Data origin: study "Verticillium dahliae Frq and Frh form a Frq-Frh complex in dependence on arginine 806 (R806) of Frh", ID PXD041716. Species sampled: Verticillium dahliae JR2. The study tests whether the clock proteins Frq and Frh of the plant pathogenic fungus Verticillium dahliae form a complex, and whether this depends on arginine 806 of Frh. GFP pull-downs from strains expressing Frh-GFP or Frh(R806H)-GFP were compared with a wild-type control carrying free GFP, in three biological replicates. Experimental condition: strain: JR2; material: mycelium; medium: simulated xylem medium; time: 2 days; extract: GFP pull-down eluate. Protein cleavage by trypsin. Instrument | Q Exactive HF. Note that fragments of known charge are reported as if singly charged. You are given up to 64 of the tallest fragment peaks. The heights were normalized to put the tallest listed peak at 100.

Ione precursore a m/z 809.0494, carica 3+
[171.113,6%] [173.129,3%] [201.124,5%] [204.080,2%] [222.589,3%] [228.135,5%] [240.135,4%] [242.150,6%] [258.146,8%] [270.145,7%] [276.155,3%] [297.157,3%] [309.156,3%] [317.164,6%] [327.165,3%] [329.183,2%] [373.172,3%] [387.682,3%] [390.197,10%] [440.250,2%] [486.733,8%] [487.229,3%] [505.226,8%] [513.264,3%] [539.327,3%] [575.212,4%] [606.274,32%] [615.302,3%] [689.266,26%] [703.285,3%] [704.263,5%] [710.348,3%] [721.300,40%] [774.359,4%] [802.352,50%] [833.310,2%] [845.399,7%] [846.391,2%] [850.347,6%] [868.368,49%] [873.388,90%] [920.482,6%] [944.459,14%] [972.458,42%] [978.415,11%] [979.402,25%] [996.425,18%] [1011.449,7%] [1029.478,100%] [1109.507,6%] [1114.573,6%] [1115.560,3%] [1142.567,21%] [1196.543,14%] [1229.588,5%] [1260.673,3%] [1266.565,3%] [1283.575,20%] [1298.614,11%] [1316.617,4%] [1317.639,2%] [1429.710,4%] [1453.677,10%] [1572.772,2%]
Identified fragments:
* 171.113 = internal AV
* 173.129 = internal LS-CO
* 201.124 = internal LS
* 228.135 = internal NL
* 242.150 = internal LQ
* 258.146 = y2-H2O
* 276.155 = y2
* 329.183 = internal SLQ
* 373.172 = y3-NH3
* 390.197 = y3
* 486.733 = b8²⁺
* 505.226 = y4
* 606.274 = y5
* 615.302 = b11²⁺
* 689.266 = b5
* 703.285 = y6-H2O
* 721.300 = y6
* 774.359 = a6
* 802.352 = b6
* 845.399 = a7
* 868.368 = y7
* 873.388 = b7
* 944.459 = a8
* 972.458 = b8
* 978.415 = y8-H2O
* 979.402 = y8-NH3
* 996.425 = y8
* 1029.478 = b9
* 1109.507 = y9
* 1114.573 = a10
* 1142.567 = b10
* 1196.543 = y10
* 1229.588 = b11
* 1283.575 = y11
* 1298.614 = b12-H2O
* 1316.617 = b12
* 1429.710 = b13
* 1453.677 = y13
Proposed peptide: REC(+57.02)ENLAVGLSSLQFN(+0.98)TDNEK
Probability correct: 99%
Modifications: carbamidomethylation on C3 and deamidation on N16; Elemental formula: C100H161N29O39S; Monoisotopic mass: 2424.1227 Da; Bonds covered: 15 of 20; Measured neutral mass: 2424.126 Da